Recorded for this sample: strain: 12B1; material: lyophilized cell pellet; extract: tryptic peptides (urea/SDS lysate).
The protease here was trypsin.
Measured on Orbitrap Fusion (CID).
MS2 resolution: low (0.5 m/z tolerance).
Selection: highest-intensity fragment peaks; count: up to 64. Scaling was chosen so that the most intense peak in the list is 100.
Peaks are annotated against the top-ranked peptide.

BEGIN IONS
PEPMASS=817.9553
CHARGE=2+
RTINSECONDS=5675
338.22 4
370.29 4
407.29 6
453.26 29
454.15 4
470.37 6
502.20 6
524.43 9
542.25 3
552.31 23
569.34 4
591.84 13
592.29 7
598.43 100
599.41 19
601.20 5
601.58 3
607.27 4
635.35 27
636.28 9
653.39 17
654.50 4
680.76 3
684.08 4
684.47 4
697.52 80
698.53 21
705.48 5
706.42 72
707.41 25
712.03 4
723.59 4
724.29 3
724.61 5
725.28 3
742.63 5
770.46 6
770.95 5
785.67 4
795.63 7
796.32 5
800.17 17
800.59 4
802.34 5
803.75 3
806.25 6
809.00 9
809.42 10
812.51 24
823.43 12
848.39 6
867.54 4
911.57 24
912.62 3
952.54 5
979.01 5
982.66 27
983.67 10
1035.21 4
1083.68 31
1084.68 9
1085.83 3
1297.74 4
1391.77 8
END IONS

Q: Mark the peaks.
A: b(3) (338.22), b(4) (453.26), b(4) isotope (454.15), a(5) (524.43), b(5) (552.31), y(11)^2+ (591.84), y(5) (598.43), y(5) isotope (599.41), b(6)-18 (635.35), b(6) (653.39), b(6) isotope (654.50), y(6) (697.52), y(6) isotope (698.53), b(7) (724.29), precursor-18^2+ (809.00), y(7) (812.51), b(8) (823.43), y(8) (911.57), y(8) isotope (912.62), y(9) (982.66), y(9) isotope (983.67), y(10) (1083.68), y(10) isotope (1084.68), y(12) (1297.74), b(13) (1391.77)

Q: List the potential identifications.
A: [Gln->pyro-Glu]-QLLDVTAVDVPTRPK, probability 99%

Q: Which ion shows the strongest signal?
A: The identity of the m/z 598.43 peak is y(5): the last 5 residues (PTRPK), charge 1+.

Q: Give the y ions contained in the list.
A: y5, y6, y7, y8, y9, y10, y11 and y12.